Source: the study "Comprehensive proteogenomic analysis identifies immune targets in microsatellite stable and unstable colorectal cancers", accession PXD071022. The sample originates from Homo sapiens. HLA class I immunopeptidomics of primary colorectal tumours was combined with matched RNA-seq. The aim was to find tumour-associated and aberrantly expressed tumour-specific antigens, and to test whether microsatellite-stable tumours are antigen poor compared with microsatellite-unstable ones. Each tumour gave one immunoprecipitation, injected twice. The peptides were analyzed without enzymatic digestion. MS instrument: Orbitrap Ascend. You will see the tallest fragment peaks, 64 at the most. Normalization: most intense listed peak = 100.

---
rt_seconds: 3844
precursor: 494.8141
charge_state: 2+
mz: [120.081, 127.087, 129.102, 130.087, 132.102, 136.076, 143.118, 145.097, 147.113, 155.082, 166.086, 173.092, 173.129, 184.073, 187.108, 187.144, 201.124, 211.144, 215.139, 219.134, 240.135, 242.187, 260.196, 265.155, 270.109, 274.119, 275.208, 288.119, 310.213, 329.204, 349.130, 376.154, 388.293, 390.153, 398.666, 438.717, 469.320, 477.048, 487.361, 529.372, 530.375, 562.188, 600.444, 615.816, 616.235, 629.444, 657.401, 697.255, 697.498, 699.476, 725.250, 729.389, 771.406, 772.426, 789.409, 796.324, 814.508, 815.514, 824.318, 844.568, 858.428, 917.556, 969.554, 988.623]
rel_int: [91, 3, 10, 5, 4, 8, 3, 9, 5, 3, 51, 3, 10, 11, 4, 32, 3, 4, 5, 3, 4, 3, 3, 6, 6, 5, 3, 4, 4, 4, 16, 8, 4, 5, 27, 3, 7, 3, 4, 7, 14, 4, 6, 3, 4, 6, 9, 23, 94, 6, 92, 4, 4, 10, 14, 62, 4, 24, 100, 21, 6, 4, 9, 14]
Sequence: GSFPLVLKK (99%)
Modifications: none
Precursor mass error: +2.0 ppm
Backbone bonds with an ion: 7 of 8
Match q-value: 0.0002
Protein: Thyrotroph embryonic factor (TEF, Q10587)
Position in protein: 33-41
Organism: Homo sapiens
Peaks accounted for:
| m/z | ion |
|---|---|
| 147.113 | y1 |
| 275.208 | y2 |
| 388.293 | y3 |
| 487.361 | y4 |
| 600.444 | y5 |
| 697.498 | y6 |
| 844.568 | y7 |
| 129.102 | y1-H2O |
| 130.087 | y1-NH3 |
| 274.119 | b3-H2O |
| 988.623 | p |
| 310.213 | internal-PLV |
| 120.081 | imm. F |